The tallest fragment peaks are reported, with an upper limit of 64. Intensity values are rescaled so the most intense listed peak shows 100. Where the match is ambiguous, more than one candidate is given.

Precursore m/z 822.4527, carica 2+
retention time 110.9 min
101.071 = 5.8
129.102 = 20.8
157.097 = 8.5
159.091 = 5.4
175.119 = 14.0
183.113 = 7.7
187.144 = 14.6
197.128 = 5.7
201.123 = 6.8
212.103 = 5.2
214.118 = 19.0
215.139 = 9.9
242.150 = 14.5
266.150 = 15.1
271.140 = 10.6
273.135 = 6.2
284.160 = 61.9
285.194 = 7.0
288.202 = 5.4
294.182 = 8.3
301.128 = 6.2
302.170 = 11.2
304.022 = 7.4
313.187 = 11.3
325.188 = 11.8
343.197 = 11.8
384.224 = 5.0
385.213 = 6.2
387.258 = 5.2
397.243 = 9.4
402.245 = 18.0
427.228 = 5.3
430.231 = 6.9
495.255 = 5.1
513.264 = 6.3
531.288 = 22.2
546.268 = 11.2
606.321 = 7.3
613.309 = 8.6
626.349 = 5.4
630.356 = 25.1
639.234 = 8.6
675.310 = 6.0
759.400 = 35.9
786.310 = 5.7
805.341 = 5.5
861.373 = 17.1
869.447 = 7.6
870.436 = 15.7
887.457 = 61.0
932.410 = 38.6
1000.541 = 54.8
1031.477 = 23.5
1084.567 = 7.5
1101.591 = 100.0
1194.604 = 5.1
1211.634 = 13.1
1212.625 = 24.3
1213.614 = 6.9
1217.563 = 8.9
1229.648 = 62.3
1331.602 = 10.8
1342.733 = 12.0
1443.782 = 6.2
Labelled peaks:
y1+ +R 175.119
y2+ +L 288.202
y3+ +N 402.245
y4+ +E 531.288
y5+ +V 630.356
y6+ +E 759.400
y7+ +Q 887.457
y8+ +L 1000.541
y9+ +T 1101.591
y10+ +Q 1229.648
y11+ +L 1342.733
y12+ +T 1443.782
b2+ +IS 201.123
b3+ +T 302.170
y7-H2O+ 869.447
y7-NH3+ 870.436
y9-NH3+ 1084.567
y10-H2O+ 1211.634
y10-NH3+ 1212.625
y10-H2O++ 606.321
b2-H2O+ 183.113
b3-H2O+ 284.160
b4-H2O+ 397.243
b6-H2O+ 626.349
internal-TL-CO 187.144
internal-TL-H2O 197.128
internal-TL 215.139
internal-LQ 242.150
internal-TLQ-H2O 325.188
internal-TLQ 343.197
internal-STLQ 430.231
immonium Q 101.071
Matches:
  ISTLQTLQEVENLR | 0.99
Modifications: none; Calculated mass: 1642.8890 Da; Error: +1.1 ppm; Explained intensity: 68%; Measured neutral mass: 1642.891 Da; Order taken from the database: I1-S2

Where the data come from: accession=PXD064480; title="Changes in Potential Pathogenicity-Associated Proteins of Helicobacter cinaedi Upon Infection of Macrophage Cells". This one is from Helicobacter cinaedi CCUG 18818 = ATCC BAA-847. Bacterial cells lysed in SDS/urea, reduced with DTT, alkylated with iodoacetamide, trypsin digested, StageTip desalted; nanoLC on 50 cm C18 column, Q Exactive HF-X DDA top-15 HCD; Mascot and X! Tandem search. Recorded for this sample: strain: ATCC BAA-847. The digest was prepared with trypsin.